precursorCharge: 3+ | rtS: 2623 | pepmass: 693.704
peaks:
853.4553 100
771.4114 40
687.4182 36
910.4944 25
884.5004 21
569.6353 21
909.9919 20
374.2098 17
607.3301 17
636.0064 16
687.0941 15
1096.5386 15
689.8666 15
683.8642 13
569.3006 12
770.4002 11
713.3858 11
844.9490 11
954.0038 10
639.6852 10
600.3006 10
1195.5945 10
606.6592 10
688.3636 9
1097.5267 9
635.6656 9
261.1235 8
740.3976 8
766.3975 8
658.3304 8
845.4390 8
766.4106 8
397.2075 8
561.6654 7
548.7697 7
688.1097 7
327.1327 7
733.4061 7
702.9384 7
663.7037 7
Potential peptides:
* YPIPELGPNDVLLKMHSVG, 0.98
Modified residues: none | Chemical formula: C95H151N23O27S | Monoisotopic mass: 2078.0870 Da | Share of listed intensity explained: 62% | Cleavages seen: 9 of 18 | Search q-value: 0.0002 | Protein match: Sorbitol dehydrogenase (Sord, Q64442) | Position in protein: 25-43 | Species: Mus musculus | Precursor neutral mass: 2078.090 Da | Order taken from the database: Y1-P2, P4-E5, P8-D10, K14-G19
Fragment annotation:
- b2, 261.1235
- b3, 374.2098
- internal PELG, 397.2075
- y16+++, 569.3006
- y16+++ 13C, 569.6353
- b5, 600.3006
- y6, 658.3304
- y13++, 683.8642
- b6, 713.3858
- y14++, 740.3976
- b7, 770.4002
- y7, 771.4114
- y16-NH3++, 844.9490
- y16++, 853.4553
- y8, 884.5004
- y17++, 909.9919
- y17++ 13C, 910.4944
- b10, 1096.5386
- b11, 1195.5945

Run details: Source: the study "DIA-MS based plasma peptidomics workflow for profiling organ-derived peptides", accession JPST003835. Derived from Mus musculus. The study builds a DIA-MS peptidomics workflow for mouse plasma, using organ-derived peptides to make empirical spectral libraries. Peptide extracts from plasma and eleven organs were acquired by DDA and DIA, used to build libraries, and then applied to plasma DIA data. The sample: material: liver; extract: endogenous peptide extract. Measurement was carried out with no protease digestion. Instrument = timsTOF HT.